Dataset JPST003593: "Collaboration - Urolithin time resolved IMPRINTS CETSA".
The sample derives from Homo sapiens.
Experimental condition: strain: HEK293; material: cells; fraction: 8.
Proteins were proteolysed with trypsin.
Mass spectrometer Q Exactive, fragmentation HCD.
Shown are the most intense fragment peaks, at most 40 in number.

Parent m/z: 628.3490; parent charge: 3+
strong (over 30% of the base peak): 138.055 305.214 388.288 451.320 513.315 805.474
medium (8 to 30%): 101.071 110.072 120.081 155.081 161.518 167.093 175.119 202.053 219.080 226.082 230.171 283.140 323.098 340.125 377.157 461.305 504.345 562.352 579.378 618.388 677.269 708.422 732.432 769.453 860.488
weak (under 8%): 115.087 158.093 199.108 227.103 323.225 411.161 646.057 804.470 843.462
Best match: AM(+15.99)QNNAK(+304.21)PEQK(+304.21), probability 99%
Modifications: oxidation on M2, a TMTpro tag on K7 and a TMTpro tag on K11
Molecular formula: C67[13C]14H137N19[15N]4O25S
Calculated monoisotopic mass: 1882.0228 Da
Bond coverage: 5 of 10
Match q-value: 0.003
Organism: Homo sapiens
Interpreted peaks: 101.071 is imm(Q); 155.081 is b2-CH4SO+; 219.080 is b2+; 283.140 is b3-CH4SO+; 305.214 is intact tag; 451.320 is y1+; 562.352 is y2-NH3+; 579.378 is y2+; 618.388 is NAK(+304.21) internal; 708.422 is y3+; 732.432 is NNAK(+304.21) internal; 805.474 is y4+